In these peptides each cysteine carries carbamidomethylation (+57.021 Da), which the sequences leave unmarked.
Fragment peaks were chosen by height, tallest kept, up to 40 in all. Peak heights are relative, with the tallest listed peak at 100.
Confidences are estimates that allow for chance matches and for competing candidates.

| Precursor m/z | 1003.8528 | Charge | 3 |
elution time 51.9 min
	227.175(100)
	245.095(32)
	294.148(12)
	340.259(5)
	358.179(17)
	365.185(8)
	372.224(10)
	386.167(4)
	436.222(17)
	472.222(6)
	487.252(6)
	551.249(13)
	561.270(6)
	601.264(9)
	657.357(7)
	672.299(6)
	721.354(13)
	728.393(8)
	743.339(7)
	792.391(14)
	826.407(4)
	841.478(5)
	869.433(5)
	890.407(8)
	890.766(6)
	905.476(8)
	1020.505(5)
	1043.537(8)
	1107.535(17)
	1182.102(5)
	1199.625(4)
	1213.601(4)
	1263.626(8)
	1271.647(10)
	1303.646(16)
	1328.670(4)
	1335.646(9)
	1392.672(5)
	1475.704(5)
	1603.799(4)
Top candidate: ILIPM[Dioxidation]INEAAFIKMEGVSDIAGIDAAM[Oxidation]K
Conf.: 70%
Also possible: ILIPMINEAAFIKM[Dioxidation]EGVSDIAGIDAAM[Oxidation]K - 10%
Precursor neutral mass: 3008.537 Da
Explained peaks, taking the likeliest candidate:
| m/z | ion |
|---|---|
| 227.175 | b(2) |
| 436.222 | y(4) |
| 1107.535 | y(11) |
| 1303.646 | y(25)-CH4SO++ |
| 792.391 | y(8) |
| 551.249 | y(5) |
| 721.354 | y(7) |
| 294.148 | y(2) |
| 372.224 | y(4)-CH4SO |
| 1335.646 | y(25)++ |
| 1263.626 | y(13) |
| 905.476 | y(9) |
| 365.185 | y(3) |
| 1043.537 | y(11)-CH4SO |
| 728.393 | y(8)-CH4SO |
| 657.357 | y(7)-CH4SO |
| 890.766 | y(25)+++ |
| 487.252 | y(5)-CH4SO |
| 841.478 | y(9)-CH4SO |
| 1392.672 | y(14) |
| 340.259 | b(3) |
| 1020.505 | y(10) |
| 826.407 | y(16)++ |
| 1328.670 | y(14)-CH4SO |
| 1199.625 | y(13)-CH4SO |
| 386.167 | internal NEAA |

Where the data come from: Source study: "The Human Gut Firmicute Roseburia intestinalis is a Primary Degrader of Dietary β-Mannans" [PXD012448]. The biological source of the sample is Roseburia intestinalis L1-82. Conditions of this sample: strain: L1-82; genome: PRJNA30005; medium: YCFA with 0.5% acetylated galactoglucomannan; time: mid-exponential phase. Proteolysis was carried out with trypsin. Which instrument and fragmentation? Q Exactive and HCD.